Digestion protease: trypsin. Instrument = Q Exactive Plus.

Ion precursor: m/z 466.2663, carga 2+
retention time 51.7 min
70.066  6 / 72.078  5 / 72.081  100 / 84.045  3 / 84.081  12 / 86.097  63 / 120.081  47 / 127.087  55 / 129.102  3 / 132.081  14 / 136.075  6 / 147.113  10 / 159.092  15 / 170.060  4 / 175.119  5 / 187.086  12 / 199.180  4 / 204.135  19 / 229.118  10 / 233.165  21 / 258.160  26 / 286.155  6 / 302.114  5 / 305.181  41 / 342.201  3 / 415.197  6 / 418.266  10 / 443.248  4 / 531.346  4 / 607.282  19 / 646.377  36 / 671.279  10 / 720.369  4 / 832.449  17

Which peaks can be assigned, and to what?
147.113 -> y1 +K | 204.135 -> y2 +G | 305.181 -> y3 +T | 418.266 -> y4 +I | 531.346 -> y5 +L | 646.377 -> y6 +D | 832.449 -> y7 +W | 286.155 -> b2 +VW | 129.102 -> y1-H2O | 258.160 -> a2 | 229.118 -> int DL | 302.114 -> int WD | 342.201 -> int DLI | 415.197 -> int WDL | 443.248 -> int DLIT | 72.081 -> imm. V | 84.081 -> imm. K-NH3 | 86.097 -> imm. L/I | 159.092 -> imm. W

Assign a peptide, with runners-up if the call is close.
VWDLITGK (0.99)

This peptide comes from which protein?
Apoptotic protease-activating factor 1 (apaf1.L, Q6GNU6), residues 1068 to 1075; the same sequence is also encoded elsewhere (other genes: 1).

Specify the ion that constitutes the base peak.
Peak m/z 72.081 -> imm. V: the immonium ion of valine.

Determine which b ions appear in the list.
b2.